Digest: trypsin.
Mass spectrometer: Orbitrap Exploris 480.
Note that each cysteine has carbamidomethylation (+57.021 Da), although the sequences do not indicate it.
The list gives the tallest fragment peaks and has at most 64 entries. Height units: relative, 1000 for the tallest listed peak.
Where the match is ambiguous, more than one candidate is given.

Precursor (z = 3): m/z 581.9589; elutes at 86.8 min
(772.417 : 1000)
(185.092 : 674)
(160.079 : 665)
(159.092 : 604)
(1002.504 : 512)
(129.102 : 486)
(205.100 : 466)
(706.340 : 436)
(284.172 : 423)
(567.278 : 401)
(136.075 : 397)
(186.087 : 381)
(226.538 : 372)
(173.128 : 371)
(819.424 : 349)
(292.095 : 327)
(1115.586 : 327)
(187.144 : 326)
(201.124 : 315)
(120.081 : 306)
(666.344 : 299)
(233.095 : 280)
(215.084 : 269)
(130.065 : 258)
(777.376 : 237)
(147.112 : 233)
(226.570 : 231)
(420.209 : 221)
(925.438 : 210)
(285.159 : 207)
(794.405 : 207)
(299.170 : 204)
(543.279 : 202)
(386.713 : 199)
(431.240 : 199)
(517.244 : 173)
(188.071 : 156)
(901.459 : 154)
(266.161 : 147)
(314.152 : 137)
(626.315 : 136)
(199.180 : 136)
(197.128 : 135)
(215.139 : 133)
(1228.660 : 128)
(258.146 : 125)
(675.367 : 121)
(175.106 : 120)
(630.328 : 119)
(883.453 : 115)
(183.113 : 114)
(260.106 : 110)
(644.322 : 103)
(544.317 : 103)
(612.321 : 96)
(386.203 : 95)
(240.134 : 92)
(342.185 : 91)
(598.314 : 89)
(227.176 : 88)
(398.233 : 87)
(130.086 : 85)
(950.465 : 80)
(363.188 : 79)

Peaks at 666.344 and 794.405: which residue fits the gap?
With a residue mass of 128.059, glutamine (Q) matches the gap of 128.061.

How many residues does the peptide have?
Residues: 15.

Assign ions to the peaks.
| m/z | ion |
|---|---|
| 120.081 | imm(F) |
| 129.102 | y1-H2O |
| 130.086 | y1-NH3 |
| 136.075 | imm(Y) |
| 147.112 | y1 |
| 240.134 | b2-H2O |
| 258.146 | b2 |
| 363.188 | y3 |
| 420.209 | y4 |
| 543.279 | b5 |
| 567.278 | y5 |
| 666.344 | y6 |
| 706.340 | b6 |
| 777.376 | y7-NH3 |
| 794.405 | y7 |
| 819.424 | b7 |
| 925.438 | y8 |
| 950.465 | b8 |

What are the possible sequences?
- KEAVDYLMQVFGSEK [0.99]
Probably co-isolated: MTVGQILTEPMLFHK (3+), giving b2 233.095, y2 284.172, y3 431.240, b5 517.244, b6 630.328, y5 675.367, y6 772.417, y7 901.459, y8 1002.504, y9 1115.586